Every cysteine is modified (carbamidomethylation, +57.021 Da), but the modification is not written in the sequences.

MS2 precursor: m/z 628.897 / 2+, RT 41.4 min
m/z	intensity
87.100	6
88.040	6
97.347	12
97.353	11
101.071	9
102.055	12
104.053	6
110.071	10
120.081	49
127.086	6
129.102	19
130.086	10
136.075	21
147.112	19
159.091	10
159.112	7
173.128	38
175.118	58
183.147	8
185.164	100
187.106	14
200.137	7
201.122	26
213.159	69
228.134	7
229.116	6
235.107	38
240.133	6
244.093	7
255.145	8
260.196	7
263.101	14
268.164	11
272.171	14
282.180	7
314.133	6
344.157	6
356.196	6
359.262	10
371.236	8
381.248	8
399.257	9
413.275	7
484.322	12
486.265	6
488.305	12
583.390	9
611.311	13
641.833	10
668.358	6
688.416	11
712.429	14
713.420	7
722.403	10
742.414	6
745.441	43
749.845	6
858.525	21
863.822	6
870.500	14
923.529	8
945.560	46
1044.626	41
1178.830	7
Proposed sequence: LVVSLGTVEVLK [confident, 99%]
Modified residues: none; Theoretical neutral mass: 1255.7751 Da; Share of listed intensity explained: 43%; Cleavages seen: 9 of 11; Precursor neutral mass: 1255.779 Da; Order taken from the database: L1-V2, T7-V8
Annotated peaks: 147.112 is y1 +K, 260.196 is y2 +L, 359.262 is y3 +V, 488.305 is y4 +E, 688.416 is y6 +TV, 745.441 is y7 +G, 858.525 is y8 +L, 945.560 is y9 +S, 1044.626 is y10 +V, 213.159 is b2 +LV, 399.257 is b4 +VS, 129.102 is y1-H2O, 130.086 is y1-NH3, 381.248 is b4-H2O, 185.164 is a2, 102.055 is immonium E

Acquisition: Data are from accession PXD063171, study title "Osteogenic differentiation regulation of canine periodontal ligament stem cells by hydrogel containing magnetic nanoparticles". Sample origin: Canis lupus lupus. Conditions of this sample: material: periodontal ligament stem cells. Cleavage enzyme: trypsin. Mass spectrometer: Q Exactive.